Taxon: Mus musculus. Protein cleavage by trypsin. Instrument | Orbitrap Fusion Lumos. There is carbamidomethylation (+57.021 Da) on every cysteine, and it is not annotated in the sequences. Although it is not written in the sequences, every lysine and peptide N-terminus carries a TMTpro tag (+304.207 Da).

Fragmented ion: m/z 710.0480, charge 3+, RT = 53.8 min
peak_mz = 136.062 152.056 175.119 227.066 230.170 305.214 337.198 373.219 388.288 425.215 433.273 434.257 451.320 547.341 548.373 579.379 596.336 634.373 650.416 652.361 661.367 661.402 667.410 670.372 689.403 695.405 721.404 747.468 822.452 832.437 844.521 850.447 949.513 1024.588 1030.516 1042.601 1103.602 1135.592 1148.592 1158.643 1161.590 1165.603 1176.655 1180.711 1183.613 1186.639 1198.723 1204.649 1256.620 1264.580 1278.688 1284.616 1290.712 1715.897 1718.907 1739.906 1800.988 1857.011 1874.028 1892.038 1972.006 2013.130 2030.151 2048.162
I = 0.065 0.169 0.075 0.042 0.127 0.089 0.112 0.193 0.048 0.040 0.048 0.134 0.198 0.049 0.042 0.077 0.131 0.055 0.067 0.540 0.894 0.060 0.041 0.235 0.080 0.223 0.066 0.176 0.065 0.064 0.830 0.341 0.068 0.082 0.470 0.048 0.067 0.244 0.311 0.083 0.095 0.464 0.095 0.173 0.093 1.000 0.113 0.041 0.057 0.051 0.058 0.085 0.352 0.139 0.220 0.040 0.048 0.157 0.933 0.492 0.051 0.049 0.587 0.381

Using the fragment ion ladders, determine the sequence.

The precursor ion (m/z 710.0480, charge 3+) has a neutral mass of 2127.122 Da.

Stepping through the y ions from the C-terminus, beginning from water plus a proton (19.018):
y1 451.320: +432.302 = K(+304.21)
y2 579.379: +128.059 = Q
y3 650.416: +71.037 = A
y4 747.468: +97.052 = P
y5 844.521: +97.053 = P
y ion 1278.688: +434.167 = residues not identified by this step
Delta (MH+ - last y): 849.44 = residues not identified by this step

The b-ion series, read from the N-terminus, with a start of 1.007 (one proton):
b1 434.257: +433.250 = E with the terminal +304.21
b2 547.341: +113.084 = L/I
b3 634.373: +87.032 = S
b4 721.404: +87.031 = S
b5 850.447: +129.043 = E
b7 1103.602: +253.155 = perhaps P + R (order unknown)
b8 1284.616: +181.014 = T(+79.97)

Putting the steps together: ELSSE[253.155 Da]T[+79.9663]PPAQK. This is not a full sequence. Leu and Ile weigh the same, so both are written L.

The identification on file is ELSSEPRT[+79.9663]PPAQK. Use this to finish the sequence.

PR weighs 253.154, for the gap of 253.155.
Peptide mass: 2127.122 Da (calculated).

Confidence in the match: 99%
Peaks accounted for: 305.21: tag ion, 434.26: b1, 451.32: y1, 547.34: b2, 579.38: y2, 634.37: b3, 650.42: y3, 721.40: b4, 747.47: y4, 822.45: a5, 832.44: b5-H2O, 844.52: y5, 850.45: b5, 1103.60: b7, 1180.71: y8-H3PO4, 1186.64: b8-H3PO4, 1256.62: a8, 1278.69: y8, 1284.62: b8